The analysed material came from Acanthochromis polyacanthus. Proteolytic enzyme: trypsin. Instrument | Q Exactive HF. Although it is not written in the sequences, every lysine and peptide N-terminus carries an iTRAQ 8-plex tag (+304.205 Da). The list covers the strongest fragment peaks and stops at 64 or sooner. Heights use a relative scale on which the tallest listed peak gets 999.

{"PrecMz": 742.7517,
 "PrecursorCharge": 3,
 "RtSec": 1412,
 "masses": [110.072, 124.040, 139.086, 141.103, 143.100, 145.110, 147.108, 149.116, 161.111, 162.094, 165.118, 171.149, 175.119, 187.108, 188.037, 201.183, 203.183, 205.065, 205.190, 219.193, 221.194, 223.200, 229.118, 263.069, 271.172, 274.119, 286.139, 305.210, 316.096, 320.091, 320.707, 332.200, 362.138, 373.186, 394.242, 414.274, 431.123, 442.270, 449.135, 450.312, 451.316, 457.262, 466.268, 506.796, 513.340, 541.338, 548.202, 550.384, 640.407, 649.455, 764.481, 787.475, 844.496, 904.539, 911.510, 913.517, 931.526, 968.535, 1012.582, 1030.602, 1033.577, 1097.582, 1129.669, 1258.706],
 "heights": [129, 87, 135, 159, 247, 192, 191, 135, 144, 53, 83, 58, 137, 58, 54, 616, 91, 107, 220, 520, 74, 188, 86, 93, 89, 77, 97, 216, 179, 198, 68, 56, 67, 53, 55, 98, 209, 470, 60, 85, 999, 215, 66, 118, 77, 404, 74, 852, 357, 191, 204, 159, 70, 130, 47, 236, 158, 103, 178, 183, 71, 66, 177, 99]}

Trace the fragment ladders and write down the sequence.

The uncharged mass of the precursor at m/z 742.7517 (3+) is 2225.233 Da.

The y-ion series, read from the C-terminus, with a start of 19.018 (water plus a proton):
y1 451.316: +432.298 = K(+304.21)
y2 550.384: +99.068 = V
y3 649.455: +99.071 = V
y4 764.481: +115.026 = D
y5 911.510: +147.029 = M(+15.99)
y6 968.535: +57.025 = G
y7 1097.582: +129.047 = E
Difference between MH+ and the last y ion: 1128.66 = unidentified residues

b fragments, read from the N-terminus, starting with one proton (1.007):
b1 442.270: +441.263 = H with the terminal +304.21
b2 541.338: +99.068 = V
b3 640.407: +99.069 = V
b4 787.475: +147.068 = F
b5 844.496: +57.021 = G
b6 931.526: +87.030 = S
b7 1030.602: +99.076 = V
b8 1129.669: +99.067 = V
b9 1258.706: +129.037 = E

The matched sequence, HVVFGSVVEGM[Oxidation]DVVK, has a theoretical mass of 2225.234 Da.

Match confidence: 0.99
Fragment ions: y1 +K 451.316; y2 +V 550.384; y3 +V 649.455; y4 +D 764.481; y5 +M[Oxidation] 911.510; y6 +G 968.535; y7 +E 1097.582; b1 +H 442.270; b2 +V 541.338; b2++ 271.172; b3 +V 640.407; b3++ 320.707; b4 +F 787.475; b4++ 394.242; b5 +G 844.496; b6 +S 931.526; b6++ 466.268; b7 +V 1030.602; b8 +V 1129.669; b9 +E 1258.706; y6-CH4SO 904.539; y7-CH4SO 1033.577; b6-H2O 913.517; b6-H2O++ 457.262; b7-H2O 1012.582; b7-H2O++ 506.796; a1 414.274; a2 513.340; internal SV 187.108; internal GM[Oxidation] 205.065; internal VE 229.118; internal M[Oxidation]D 263.069; internal VEG 286.139; internal GM[Oxidation]D 320.091; internal M[Oxidation]DV 362.138; internal EGM[Oxidation]D 449.135; Imm-H 110.072; intact tag 305.210